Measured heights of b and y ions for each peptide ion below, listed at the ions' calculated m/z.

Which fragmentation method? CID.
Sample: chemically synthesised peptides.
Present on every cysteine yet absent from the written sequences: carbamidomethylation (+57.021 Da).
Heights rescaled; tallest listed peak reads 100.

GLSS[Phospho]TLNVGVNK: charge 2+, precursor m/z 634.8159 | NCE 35
258.145:4.0 b3 / 261.156:8.0 y2 / 315.682:1.0 y6^2 /
360.224:3.0 y3 / 372.224:1.0 y7^2 / 417.246:23.0 y4 /
422.748:1.0 y8^2 / 425.143:2.0 b4 / 506.247:4.0 y9^2 /
516.314:10.0 y5 / 526.191:2.0 b5 / 549.763:11.0 y10^2 /
606.305:100.0 y11^2 / 743.441:4.0 y7 / 753.318:4.0 b7 /
844.489:1.0 y8 / 852.386:8.0 b8 / 909.408:2.0 b9 /
1008.476:6.0 b10 / 1098.519:2.0 y10 / 1122.519:5.0 b11

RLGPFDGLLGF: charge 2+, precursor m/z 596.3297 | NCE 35
223.108:46.0 y2 / 270.192:5.0 b2 / 327.214:3.0 b3 /
336.192:24.0 y3 / 424.267:2.0 b4 / 428.737:8.0 b8^2 /
449.276:5.0 y4 / 485.279:48.0 b9^2 / 506.297:6.0 y5 /
513.790:69.0 b10^2 / 571.335:26.0 b5 / 621.324:16.0 y6 /
686.362:11.0 b6 / 743.383:8.0 b7 / 768.393:3.0 y7 /
856.468:52.0 b8 / 865.445:4.0 y8 / 922.467:6.0 y9 /
969.552:100.0 b9 / 1026.573:26.0 b10

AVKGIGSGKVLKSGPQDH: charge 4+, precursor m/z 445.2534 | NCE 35
156.077:5.0 y1 / 171.113:4.0 b2 / 248.611:4.0 y4^2 /
271.104:1.0 y2 / 277.122:1.0 y5^2 / 320.638:4.0 y6^2 /
356.229:1.0 b4 / 370.208:1.0 y10^3 / 384.685:3.0 y7^2 /
389.216:2.0 y11^3 / 399.162:26.0 y3 / 399.745:2.0 b9^2 /
409.259:1.0 b13^3 / 418.226:2.0 y12^3 / 428.266:6.0 b14^3 /
437.233:4.0 y13^3 / 469.313:2.0 b5 / 474.928:2.0 y14^3 /
490.762:11.0 y9^2 / 493.935:21.0 y15^3 / 496.215:4.0 y4 /
505.821:3.0 b11^2 / 526.335:17.0 b6 / 536.634:100.0 y16^3 /
541.646:12.0 b17^3 / 553.237:4.0 y5 / 554.809:2.0 y10^2 /
569.869:7.0 b12^2 / 583.320:2.0 y11^2 / 613.367:2.0 b7 /
626.836:1.0 y12^2 / 640.269:8.0 y6 / 641.896:2.0 b14^2 /
655.347:13.0 y13^2 / 670.388:2.0 b8 / 711.889:2.0 y14^2 /
740.399:9.0 y15^2 / 768.363:2.0 y7

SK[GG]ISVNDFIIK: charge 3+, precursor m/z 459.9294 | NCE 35
147.113:13.0 y1 / 187.144:6.0 y3^2 / 222.134:2.0 b3^2 /
260.197:23.0 y2 / 265.650:9.0 b4^2 / 315.184:22.0 b5^2 /
318.192:5.0 y5^2 / 330.177:42.0 b2 / 372.206:23.0 b6^2 /
373.281:31.0 y3 / 375.213:64.0 y6^2 / 424.747:23.0 y7^2 /
429.719:26.0 b7^2 / 443.261:30.0 b3 / 468.263:10.0 y8^2 /
503.254:9.0 b8^2 / 520.349:30.0 y4 / 524.805:86.0 y9^2 /
530.293:29.0 b4 / 559.796:15.0 b9^2 / 616.338:19.0 b10^2 /
629.362:47.0 b5 / 635.376:47.0 y5 / 645.874:3.0 y10^2 /
743.405:3.0 b6 / 749.419:100.0 y6 / 848.488:6.0 y7 /
858.432:4.0 b7 / 935.520:3.0 y8 / 1005.500:2.0 b8 /
1118.584:3.0 b9

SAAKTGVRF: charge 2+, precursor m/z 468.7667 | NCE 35
159.076:6.0 b2 / 166.086:8.0 y1 / 230.114:5.0 b3 /
322.187:5.0 y2 / 354.214:19.0 y6^2 / 358.208:10.0 b4 /
386.227:27.0 b8^2 / 389.732:36.0 y7^2 / 421.256:3.0 y3 /
425.251:13.0 y8^2 / 459.256:69.0 b5 / 478.277:35.0 y4 /
516.278:1.0 b6 / 579.325:100.0 y5 / 615.346:2.0 b7 /
707.420:17.0 y6 / 771.447:4.0 b8 / 778.457:10.0 y7

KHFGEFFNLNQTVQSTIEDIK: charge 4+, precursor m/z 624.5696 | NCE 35
260.197:15.1 y2 / 359.703:3.0 y6^2 / 375.224:3.0 y3 /
403.219:6.1 y7^2 / 447.219:6.1 b7^2 / 454.891:6.1 b11^3 /
467.248:42.4 y8^2 / 488.574:45.5 b12^3 / 504.266:24.2 y4 /
521.597:39.4 b13^3 / 560.782:9.1 b9^2 / 564.283:33.3 b14^3 /
567.306:3.0 y10^2 / 593.293:27.3 b15^3 / 617.350:30.3 y5 /
664.671:3.0 b17^3 / 681.833:18.2 b11^2 / 718.398:21.2 y6 /
732.357:75.8 b12^2 / 744.899:3.0 y13^2 / 746.362:12.1 b6 /
781.891:87.9 b13^2 / 783.722:15.1 b20^3 / 805.430:42.4 y7 /
845.920:27.3 b14^2 / 889.436:6.1 b15^2 / 933.489:100.0 y8 /
939.960:9.1 b16^2 / 1032.557:3.0 y9